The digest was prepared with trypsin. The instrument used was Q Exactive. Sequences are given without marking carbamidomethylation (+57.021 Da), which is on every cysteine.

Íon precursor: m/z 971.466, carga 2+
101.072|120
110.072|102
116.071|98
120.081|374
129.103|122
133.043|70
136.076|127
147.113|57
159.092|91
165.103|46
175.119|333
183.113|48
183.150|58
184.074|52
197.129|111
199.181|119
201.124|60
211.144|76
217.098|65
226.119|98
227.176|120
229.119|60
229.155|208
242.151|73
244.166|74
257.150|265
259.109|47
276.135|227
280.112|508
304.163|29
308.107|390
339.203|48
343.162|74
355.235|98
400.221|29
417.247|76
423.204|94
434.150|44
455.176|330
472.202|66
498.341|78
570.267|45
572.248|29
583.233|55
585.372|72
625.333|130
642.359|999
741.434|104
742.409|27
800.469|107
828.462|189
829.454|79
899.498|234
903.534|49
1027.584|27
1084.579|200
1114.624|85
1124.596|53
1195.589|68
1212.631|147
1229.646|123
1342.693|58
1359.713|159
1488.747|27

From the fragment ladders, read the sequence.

The precursor's neutral mass is 1940.917 Da, given m/z 971.466 and charge 2+.

y ladder from the C-terminus, baseline water + proton = 19.018:
y1 175.119: +156.101 = R
y2 304.163: +129.044 = E
y3 417.247: +113.084 = L/I
y5 642.359: +225.112 = tentatively P + Q, order unknown
y6 741.434: +99.075 = V
y7 828.462: +87.028 = S
y8 899.498: +71.036 = A
y10 1084.579: +185.081 = tentatively A + N, or G + Q, order unknown
y11 1212.631: +128.052 = Q
y12 1359.713: +147.082 = F
MH+ minus the last y ion: 582.21 = a stretch that the mass alone does not identify

For the b series, read from the N-terminus and start from a proton (1.007):
b2 308.107: +307.100 = tentatively C(+57.02) + F, order unknown
b3 455.176: +147.069 = F
b4 583.233: +128.057 = Q

These singly charged ions give only part of the sequence: (307.100 Da)FQFQ(185.081 Da)ASV(225.112 Da)LER. Each L may be isoleucine.

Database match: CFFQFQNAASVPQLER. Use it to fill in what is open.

307.100 = C[+57.0215]F (calculated 307.099)
185.081 = NA (calculated 185.080)
225.112 = PQ (calculated 225.111)
The whole peptide comes to 1940.920 Da, against 1940.917 measured.

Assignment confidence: high
Fragment matches: y(1) at 175.119; y(2) at 304.163; y(3) at 417.247; y(5) at 642.359; y(6) at 741.434; y(7) at 828.462; y(8) at 899.498; y(10) at 1084.579; y(11) at 1212.631; y(12) at 1359.713; b(2) at 308.107; b(3) at 455.176; b(4) at 583.233; y(3)-NH3 at 400.221; y(5)-NH3 at 625.333; a(1) at 133.043; a(2) at 280.112; VP internal at 197.129; PQ internal at 226.119; QL internal at 242.151; FQ internal at 276.135; PQL internal at 339.203; FFQ internal at 423.204; immonium Q at 101.072; immonium F at 120.081